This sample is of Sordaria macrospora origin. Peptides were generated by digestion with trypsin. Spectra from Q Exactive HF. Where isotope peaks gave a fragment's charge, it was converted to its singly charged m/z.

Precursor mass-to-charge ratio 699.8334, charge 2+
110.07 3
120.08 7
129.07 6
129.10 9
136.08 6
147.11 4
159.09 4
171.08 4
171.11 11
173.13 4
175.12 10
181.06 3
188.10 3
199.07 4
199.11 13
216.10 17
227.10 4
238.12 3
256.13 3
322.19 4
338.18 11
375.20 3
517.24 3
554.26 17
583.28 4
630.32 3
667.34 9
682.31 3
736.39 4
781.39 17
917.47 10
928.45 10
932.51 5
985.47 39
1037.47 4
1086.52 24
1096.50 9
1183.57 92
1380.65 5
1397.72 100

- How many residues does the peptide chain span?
  Residues: 12.

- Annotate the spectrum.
  175.12 -> y1; 338.18 -> y2; 554.26 -> y4; 667.34 -> y5; 781.39 -> y6; 928.45 -> y7; 985.47 -> y8; 1086.52 -> y9; 1183.57 -> y10; 216.10 -> b2; 583.28 -> y10-H2O²⁺; 199.07 -> b2-NH3; 188.10 -> a2; 171.11 -> internal PT-CO; 199.11 -> internal PT; 238.12 -> internal PTG-H2O; 256.13 -> internal PTG; 375.20 -> internal FNI; 630.32 -> internal PTGFNI; 120.08 -> immonium F; 136.08 -> immonium Y

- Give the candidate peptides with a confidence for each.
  {"TNPTGFNISEYR": "near certain, 99%"}

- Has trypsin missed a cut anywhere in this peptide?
  Missed cleavages: none.

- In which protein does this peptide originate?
  Uncharacterized protein (SMACR_01957, A0A8S8ZM50), residues 13 to 24.

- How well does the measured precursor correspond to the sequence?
  The calculated m/z comes out at 699.8360, for an error of -3.8 ppm.

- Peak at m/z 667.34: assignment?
  m/z 667.34 = y5; the last 5 residues (ISEYR), charge 1+.